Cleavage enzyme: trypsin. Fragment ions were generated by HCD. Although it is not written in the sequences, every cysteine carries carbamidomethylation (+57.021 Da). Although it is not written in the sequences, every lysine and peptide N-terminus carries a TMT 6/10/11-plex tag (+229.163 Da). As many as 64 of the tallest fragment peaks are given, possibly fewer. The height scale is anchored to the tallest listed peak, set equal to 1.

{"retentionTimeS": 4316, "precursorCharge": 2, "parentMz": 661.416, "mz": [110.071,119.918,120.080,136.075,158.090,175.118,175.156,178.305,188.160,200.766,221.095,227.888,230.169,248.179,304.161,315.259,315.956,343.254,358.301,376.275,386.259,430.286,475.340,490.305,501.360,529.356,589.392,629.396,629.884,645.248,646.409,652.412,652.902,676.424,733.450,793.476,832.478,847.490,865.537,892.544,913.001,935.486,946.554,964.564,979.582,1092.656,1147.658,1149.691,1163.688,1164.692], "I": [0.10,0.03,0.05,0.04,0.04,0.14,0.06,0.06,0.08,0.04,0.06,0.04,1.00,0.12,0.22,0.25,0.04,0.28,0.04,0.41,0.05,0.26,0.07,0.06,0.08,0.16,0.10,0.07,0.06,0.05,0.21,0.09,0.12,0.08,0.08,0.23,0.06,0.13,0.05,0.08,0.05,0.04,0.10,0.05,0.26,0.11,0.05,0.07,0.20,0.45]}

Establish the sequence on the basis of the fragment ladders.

Converting the precursor at m/z 661.416 (2+) to neutral mass gives 1320.817 Da.

y series from the C-terminal end, starting value H2O + H+ (19.018):
y1 376.275: +357.257 = K(+229.16)
y2 475.340: +99.065 = V
y3 589.392: +114.052 = N
y4 646.409: +57.017 = G
y5 793.476: +147.067 = F
y6 892.544: +99.068 = V
y7 979.582: +87.038 = S
From the end of the y ladder to the whole peptide (MH+): 342.24 = L/I with the terminal +229.16

b ladder from the N-terminus, baseline proton = 1.007:
b1 343.254: +342.247 = L/I with the terminal +229.16
b2 430.286: +87.032 = S
b3 529.356: +99.070 = V
b4 676.424: +147.068 = F
b5 733.450: +57.026 = G
b6 847.490: +114.040 = N
b7 946.554: +99.064 = V
From the last b ion to the whole peptide (MH+ - H2O): 357.26 = K(+229.16)

LSVFGNVK is the matched peptide, and its calculated mass is 1320.817 Da. Note that the steps do not separate L from I.

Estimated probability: 99%
Peak annotations:
| m/z | ion |
|---|---|
| 230.17 | cleaved tag |
| 376.28 | y1 |
| 343.25 | b1 |
| 979.58 | y7 |
| 430.29 | b2 |
| 315.26 | a1 |
| 793.48 | y5 |
| 646.41 | y4 |
| 529.36 | b3 |
| 847.49 | b6 |
| 652.90 | prec-NH3++ |
| 946.55 | b7 |
| 589.39 | y3 |
| 652.41 | prec-H2O++ |
| 676.42 | b4 |
| 892.54 | y6 |
| 501.36 | a3 |
| 733.45 | b5 |
| 475.34 | y2 |
| 120.08 | immonium F |